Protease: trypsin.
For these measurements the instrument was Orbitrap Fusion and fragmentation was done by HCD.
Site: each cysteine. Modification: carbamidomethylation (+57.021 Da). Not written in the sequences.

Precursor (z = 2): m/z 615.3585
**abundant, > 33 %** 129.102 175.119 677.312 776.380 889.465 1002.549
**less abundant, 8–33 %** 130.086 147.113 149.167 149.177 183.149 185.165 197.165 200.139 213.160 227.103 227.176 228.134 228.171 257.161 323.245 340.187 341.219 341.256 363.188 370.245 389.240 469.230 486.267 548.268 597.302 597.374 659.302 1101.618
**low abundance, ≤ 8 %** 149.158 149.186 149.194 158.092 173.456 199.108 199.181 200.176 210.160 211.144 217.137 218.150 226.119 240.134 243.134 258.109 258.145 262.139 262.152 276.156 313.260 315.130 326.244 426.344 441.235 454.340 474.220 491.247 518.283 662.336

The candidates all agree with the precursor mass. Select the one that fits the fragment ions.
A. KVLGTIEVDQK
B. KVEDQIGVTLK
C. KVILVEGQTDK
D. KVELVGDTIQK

Option: C; peptide: KVILVEGQTDK.

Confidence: very high
Assigned peaks: 129.102 = y1-H2O | 1002.549 = y9 | 889.465 = y8 | 776.380 = y7 | 677.312 = y6 | 548.268 = y5 | 147.113 = y1 | 363.188 = y3 | 1101.618 = y10 | 213.160 = internal VI | 130.086 = y1-NH3 | 228.171 = b2 | 341.256 = b3 | 323.245 = b3-H2O | 659.302 = y6-H2O | 185.165 = internal VI-CO | 227.176 = internal IL | 210.160 = b2-H2O | 211.144 = b2-NH3 | 200.176 = a2 | 326.244 = internal VIL | 454.340 = b4 | 199.181 = internal IL-CO | 262.139 = y2 | 426.344 = a4 | 313.260 = a3 | 491.247 = y4 | 315.130 = internal EGQ | 474.220 = y4-NH3